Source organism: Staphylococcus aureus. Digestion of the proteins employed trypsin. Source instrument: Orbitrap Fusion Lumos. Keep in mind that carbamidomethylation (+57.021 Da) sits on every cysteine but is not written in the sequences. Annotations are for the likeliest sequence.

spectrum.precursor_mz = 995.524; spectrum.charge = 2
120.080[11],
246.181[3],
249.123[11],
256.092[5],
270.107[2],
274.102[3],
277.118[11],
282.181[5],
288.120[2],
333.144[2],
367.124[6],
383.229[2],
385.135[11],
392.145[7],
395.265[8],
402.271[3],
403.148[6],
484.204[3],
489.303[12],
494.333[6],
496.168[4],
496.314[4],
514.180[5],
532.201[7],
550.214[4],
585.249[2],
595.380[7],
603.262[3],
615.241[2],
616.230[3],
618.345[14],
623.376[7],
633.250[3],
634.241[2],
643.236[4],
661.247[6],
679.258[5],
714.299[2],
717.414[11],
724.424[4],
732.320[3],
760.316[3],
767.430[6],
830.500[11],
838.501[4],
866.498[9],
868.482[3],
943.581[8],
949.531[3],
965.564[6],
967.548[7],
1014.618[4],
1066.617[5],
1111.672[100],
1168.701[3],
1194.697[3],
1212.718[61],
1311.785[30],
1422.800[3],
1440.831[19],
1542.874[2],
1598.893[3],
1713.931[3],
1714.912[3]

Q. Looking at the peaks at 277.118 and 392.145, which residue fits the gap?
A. Subtraction gives 115.027, which matches the residue mass of aspartate (D) (115.027).

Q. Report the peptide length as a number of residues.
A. It contains 19 residues.

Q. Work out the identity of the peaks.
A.
120.080: immonium F
246.181: y2
249.123: a2
256.092: int. DGT-18
270.107: int. GTE-18
274.102: int. DGT
277.118: b2
282.181: int. PAL
288.120: int. GTE
383.229: int. TPAL
392.145: b3
395.265: int. PALL
402.271: y4
403.148: int. EDGT
489.303: y5
494.333: int. PALLV
532.201: b5-18
550.214: b5
618.345: y6
623.376: int. PALLVE
661.247: b6-18
679.258: b6
717.414: y7
760.316: b7-18
830.500: y8
943.581: y9
1014.618: y10
1111.672: y11
1212.718: y12
1311.785: y13
1440.831: y14
1598.893: y16
1713.931: y17

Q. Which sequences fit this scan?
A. FEDGTEVTPALLVESGVVK
ID confidence: firm
Runners-up: -

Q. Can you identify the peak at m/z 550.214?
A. The peak at m/z 550.214 comes from b5, that is, the first 5 residues (FEDGT), charge 1+.

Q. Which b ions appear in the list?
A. b2, b3, b5 and b6.

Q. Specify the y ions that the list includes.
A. y2, y4, y5, y6, y7, y8, y9, y10, y11, y12, y13, y14, y16 and y17.

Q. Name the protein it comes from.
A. Large ribosomal subunit protein uL15 (rplO, P0A0F5), residues 85 to 103.